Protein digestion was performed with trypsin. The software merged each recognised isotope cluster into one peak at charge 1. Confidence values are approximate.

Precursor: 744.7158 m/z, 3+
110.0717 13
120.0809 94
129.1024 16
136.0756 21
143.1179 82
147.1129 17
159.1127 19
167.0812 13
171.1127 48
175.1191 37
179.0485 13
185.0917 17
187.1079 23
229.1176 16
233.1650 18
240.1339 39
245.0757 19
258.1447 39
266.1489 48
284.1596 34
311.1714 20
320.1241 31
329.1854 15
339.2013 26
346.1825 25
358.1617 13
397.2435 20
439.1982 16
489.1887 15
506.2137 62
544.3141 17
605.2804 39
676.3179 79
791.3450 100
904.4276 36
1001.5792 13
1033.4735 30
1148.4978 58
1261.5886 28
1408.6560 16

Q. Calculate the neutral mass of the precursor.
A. The expression (m/z − 1.00728) × 3 evaluates to 2231.126 Da.

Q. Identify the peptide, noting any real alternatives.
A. AVSVAPSVLFIDEIDAVC[Carbamidomethyl]GNR
Match confidence: very strong, 99%

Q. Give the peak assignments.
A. 791.3450 -> y7, 120.0809 -> imm F, 143.1179 -> a2, 676.3179 -> y6, 506.2137 -> y4, 1148.4978 -> y10, 266.1489 -> internal PSV-H2O, 171.1127 -> b2, 240.1339 -> b3-H2O, 605.2804 -> y5, 258.1447 -> b3, 175.1191 -> y1, 904.4276 -> y8, 284.1596 -> internal PSV, 1033.4735 -> y9, 1261.5886 -> y11, 339.2013 -> b4-H2O, 346.1825 -> y3, 187.1079 -> internal VS, 397.2435 -> internal PSVL, 245.0757 -> internal DE, 159.1127 -> internal VS-CO, 544.3141 -> internal PSVLF, 185.0917 -> internal PS, 1408.6560 -> y12, 229.1176 -> internal ID, 489.1887 -> y4-NH3, 167.0812 -> internal PS-H2O, 358.1617 -> internal IDE